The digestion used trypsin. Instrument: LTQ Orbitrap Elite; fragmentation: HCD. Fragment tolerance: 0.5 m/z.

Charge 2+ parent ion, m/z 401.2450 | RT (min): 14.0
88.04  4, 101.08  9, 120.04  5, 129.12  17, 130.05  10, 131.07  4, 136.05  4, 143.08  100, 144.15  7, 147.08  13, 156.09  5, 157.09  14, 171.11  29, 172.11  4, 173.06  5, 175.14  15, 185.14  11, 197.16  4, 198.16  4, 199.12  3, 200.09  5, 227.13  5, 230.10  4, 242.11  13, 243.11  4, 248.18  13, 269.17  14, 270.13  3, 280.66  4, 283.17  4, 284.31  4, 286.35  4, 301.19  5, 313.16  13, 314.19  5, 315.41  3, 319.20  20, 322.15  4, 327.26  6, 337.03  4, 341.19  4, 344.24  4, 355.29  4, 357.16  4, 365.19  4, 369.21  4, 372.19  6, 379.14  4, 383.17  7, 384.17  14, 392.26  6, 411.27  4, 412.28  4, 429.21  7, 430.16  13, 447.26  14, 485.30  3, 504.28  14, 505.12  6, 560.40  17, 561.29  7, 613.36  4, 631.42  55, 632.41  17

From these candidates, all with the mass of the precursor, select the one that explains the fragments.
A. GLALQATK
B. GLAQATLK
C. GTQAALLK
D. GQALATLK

Candidate A: GLALQATK. Compare the matched b and y ions: 10 for A, 6 for B, 3 for C and 1 for D.

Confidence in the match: confident, 99%
Ion assignments:
y1	147.08
y2	248.18
y3	319.20
y4	447.26
y5	560.40
y6	631.42
b2	171.11
b3	242.11
b4	355.29
y1-H2O	129.12
y3-H2O	301.19
y4-H2O	429.21
y6-H2O	613.36
a2	143.08
a4	327.26
y5 M+1	561.29
y6 M+1	632.41